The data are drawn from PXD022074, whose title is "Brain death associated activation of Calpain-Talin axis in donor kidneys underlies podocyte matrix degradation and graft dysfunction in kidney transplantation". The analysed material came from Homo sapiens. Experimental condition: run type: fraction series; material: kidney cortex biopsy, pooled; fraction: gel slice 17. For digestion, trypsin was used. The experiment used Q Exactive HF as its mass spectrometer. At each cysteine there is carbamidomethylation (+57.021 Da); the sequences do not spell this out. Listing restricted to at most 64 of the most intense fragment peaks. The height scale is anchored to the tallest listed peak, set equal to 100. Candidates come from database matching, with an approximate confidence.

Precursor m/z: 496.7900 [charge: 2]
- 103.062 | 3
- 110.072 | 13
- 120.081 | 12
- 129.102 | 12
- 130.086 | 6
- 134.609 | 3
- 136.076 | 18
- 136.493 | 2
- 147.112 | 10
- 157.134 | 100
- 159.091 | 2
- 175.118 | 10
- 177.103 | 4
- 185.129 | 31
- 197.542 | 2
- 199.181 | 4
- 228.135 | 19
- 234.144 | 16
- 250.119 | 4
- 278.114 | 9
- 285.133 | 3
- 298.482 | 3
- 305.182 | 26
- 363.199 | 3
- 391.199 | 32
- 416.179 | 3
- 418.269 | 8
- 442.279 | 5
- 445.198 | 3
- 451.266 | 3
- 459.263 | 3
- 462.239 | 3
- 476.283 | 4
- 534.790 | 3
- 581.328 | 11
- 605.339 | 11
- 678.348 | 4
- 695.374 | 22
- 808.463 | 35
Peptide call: AILNYIASK
Probability correct: 0.90
Monoisotopic mass: 991.5702 Da | Stretches of unproven order: A1-I2
Peak annotations: 129.10 = y1-H2O; 130.09 = y1-NH3; 136.08 = imm(Y); 147.11 = y1; 157.13 = a2; 185.13 = b2; 228.14 = LN internal; 234.14 = y2; 250.12 = NY-CO internal; 278.11 = NY internal; 305.18 = y3; 391.20 = LNY internal; 418.27 = y4; 581.33 = y5; 678.35 = y6-NH3; 695.37 = y6; 808.46 = y7